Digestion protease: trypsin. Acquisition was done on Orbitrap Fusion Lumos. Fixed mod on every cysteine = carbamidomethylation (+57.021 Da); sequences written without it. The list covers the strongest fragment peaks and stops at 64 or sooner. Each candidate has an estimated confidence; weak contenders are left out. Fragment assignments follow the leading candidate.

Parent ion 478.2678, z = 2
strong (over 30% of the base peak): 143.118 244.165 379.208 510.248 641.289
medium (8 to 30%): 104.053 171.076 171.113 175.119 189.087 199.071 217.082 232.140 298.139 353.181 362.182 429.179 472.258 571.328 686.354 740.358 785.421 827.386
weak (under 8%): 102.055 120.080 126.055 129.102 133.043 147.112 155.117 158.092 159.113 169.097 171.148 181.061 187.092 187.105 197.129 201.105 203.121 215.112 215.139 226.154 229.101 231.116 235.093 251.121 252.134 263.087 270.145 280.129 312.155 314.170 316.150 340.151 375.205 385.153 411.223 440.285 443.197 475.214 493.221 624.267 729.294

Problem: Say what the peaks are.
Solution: 147.112 y1 +K, 244.165 y2 +P, 375.205 y3 +M, 472.258 y4 +P, 571.328 y5 +V, 686.354 y6 +D, 785.421 y7 +V, 171.113 b2 +AV, 129.102 y1-H2O, 226.154 y2-H2O, 143.118 a2, 312.155 int(DVP), 314.170 int(VVD), 411.223 int(VDVP), 443.197 int(DVPM), 104.053 imm. M

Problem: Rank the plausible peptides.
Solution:
#1 AVVDVPMPK [0.99]